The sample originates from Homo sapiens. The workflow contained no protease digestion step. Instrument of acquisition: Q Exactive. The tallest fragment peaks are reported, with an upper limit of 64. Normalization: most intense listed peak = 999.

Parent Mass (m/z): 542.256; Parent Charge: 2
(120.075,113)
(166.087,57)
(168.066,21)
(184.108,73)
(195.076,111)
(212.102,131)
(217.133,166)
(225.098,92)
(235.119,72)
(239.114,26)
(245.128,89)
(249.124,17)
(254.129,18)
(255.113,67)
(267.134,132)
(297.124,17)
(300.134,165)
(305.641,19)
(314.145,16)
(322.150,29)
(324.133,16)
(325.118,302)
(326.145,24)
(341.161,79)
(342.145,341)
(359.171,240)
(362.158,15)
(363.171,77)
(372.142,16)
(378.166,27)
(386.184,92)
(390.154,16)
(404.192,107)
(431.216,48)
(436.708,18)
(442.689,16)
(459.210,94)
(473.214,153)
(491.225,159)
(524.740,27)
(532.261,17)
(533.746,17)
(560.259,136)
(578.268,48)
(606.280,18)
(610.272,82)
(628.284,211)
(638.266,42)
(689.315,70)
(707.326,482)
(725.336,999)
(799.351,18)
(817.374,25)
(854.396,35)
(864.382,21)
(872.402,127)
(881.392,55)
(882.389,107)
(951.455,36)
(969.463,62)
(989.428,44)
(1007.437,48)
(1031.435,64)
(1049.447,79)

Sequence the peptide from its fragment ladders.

A neutral mass of 1082.497 Da follows from the precursor at m/z 542.256 with charge 2+.

Starting from water plus a proton (19.018), the y series reads from the C-terminus:
y1 166.087: +147.069 = F
y2 267.134: +101.047 = T
y3 404.192: +137.058 = H
y4 491.225: +87.033 = S
y5 628.284: +137.059 = H
y6 725.336: +97.052 = P
y7 872.402: +147.066 = F
y8 969.463: +97.061 = P
Last y ion to whole peptide (MH+): 114.04 = N

Take a proton (1.007) as the start and read the b series from the N-terminus:
b2 212.102: +211.095 = possibly N + P
b3 359.171: +147.069 = F
b? 817.374: +458.203 = a stretch of undetermined residues
Interval from the last b ion to the full peptide (MH+ less H2O): 248.12 = possibly F + T

NPFPHSHTF, calculated mass 1082.493 Da, is the peptide that was matched.

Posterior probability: 99%
Fragment annotation: 166.09 [y1], 184.11 [a2], 195.08 [b2-NH3], 212.10 [b2], 217.13 [int PF-CO], 225.10 [int HS], 235.12 [int PH], 239.11 [int HT], 245.13 [int PF], 249.12 [y2-H2O], 267.13 [y2], 305.64 [y5-H2O^2], 322.15 [int PHS], 326.15 [int SHT], 341.16 [b3-H2O], 342.15 [b3-NH3], 359.17 [b3], 362.16 [int HSH], 363.17 [y6^2], 386.18 [y3-H2O], 404.19 [y3], 436.71 [y7^2], 459.21 [int PHSH], 473.21 [y4-H2O], 491.23 [y4], 533.75 [p-NH3^2], 560.26 [int PHSHT], 610.27 [y5-H2O], 628.28 [y5], 707.33 [y6-H2O], 725.34 [y6], 817.37 [b7], 854.40 [y7-H2O], 872.40 [y7], 951.46 [y8-H2O], 969.46 [y8]